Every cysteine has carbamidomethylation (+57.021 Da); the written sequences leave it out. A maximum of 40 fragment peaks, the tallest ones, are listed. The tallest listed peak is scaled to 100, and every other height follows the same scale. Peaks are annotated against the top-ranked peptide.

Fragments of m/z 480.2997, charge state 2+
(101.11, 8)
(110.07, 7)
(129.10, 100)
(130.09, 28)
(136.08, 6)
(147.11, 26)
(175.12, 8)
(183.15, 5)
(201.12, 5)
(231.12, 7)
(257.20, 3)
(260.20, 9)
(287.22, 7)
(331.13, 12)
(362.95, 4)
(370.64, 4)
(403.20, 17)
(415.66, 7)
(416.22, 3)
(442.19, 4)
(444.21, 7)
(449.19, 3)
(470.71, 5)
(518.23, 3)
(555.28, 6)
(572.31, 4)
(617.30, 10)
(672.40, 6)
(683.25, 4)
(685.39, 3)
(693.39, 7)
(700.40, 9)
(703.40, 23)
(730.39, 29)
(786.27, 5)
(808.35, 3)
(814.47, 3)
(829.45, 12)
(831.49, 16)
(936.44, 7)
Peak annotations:
| m/z | ion |
|---|---|
| 147.11 | y1+ +K |
| 260.20 | y2+ +L |
| 703.40 | y6+ |
| 831.49 | y7+ +K |
| 257.20 | b2+ +KK |
| 700.40 | b6+ |
| 129.10 | y1-H2O+ |
| 130.09 | y1-NH3+ |
| 685.39 | y6-H2O+ |
| 814.47 | y7-NH3+ |
| 101.11 | a1+ |
| 672.40 | a6+ |
| 331.13 | int(TDN) |
| 444.21 | int(TDNL) |
Plausible peptides:
1. KKTDNLLK (98%)
Precursor error: +3.9 ppm | Cleavages seen: 4 of 7 | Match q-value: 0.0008 | From protein: Trigger factor (tig, A0AA87TGH7)
Probable second peptide in the scan: KVLVDNNR (2+), giving y1+ 175.12, y3+ 403.20, y4+ 518.23, y5+ 617.30, y6+ 730.39, y7+ 829.45

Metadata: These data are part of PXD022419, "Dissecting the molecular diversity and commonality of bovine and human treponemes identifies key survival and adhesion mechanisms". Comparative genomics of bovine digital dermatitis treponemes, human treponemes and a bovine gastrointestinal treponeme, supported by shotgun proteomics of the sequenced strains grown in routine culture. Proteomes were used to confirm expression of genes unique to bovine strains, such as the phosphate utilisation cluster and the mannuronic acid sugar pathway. Recorded for this sample: organism: Treponema sp. T19; material: cell pellet. Enzyme: trypsin. Mass spectrometer: Q Exactive.